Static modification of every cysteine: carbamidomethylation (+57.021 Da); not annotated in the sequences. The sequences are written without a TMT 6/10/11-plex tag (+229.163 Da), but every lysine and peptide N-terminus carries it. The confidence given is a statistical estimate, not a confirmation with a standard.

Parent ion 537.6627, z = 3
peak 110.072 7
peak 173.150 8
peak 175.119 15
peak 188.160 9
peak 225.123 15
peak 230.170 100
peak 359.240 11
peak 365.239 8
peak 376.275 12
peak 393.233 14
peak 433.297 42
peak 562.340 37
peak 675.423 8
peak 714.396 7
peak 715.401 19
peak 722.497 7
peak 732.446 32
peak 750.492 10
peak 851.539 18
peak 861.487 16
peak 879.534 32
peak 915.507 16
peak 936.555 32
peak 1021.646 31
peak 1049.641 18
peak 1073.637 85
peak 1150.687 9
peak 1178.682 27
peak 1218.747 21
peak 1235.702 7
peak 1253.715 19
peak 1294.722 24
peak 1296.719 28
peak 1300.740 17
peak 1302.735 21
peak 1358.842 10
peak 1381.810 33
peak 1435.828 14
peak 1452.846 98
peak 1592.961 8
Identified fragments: y1 = 376.28 | y2 = 433.30 | y3 = 562.34 | y4 = 675.42 | y5 = 732.45 | y6 = 861.49 | y7 = 1218.75 | b1 = 393.23 | b2 = 750.49 | b3 = 879.53 | b4 = 936.56 | b5 = 1049.64 | b6 = 1178.68 | b7 = 1235.70 | a1 = 365.24 | a2 = 722.50 | a3 = 851.54 | a5 = 1021.65 | a6 = 1150.69 | whole tag = 230.17
Candidate: YKEGIEGK (99%)
PTMs: only the fixed ones; Chemical formula: C65[13C]12H126N13[15N]3O20; Calculated monoisotopic mass: 1609.9648 Da; Precursor error: +0.9 ppm; Bonds covered: 7 of 7; Order not fixed by the main ion series: none

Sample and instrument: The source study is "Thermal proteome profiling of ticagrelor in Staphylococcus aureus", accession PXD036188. Material from Staphylococcus aureus was analysed. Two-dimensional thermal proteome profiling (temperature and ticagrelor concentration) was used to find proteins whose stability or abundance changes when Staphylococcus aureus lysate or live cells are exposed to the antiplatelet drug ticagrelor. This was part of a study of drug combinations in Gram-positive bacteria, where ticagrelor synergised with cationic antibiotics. Experimental condition: tmt mix: ticagrelor doses and temperatures (2D thermal proteome profiling). The proteins had been digested by trypsin. Note that the instrument was Q Exactive.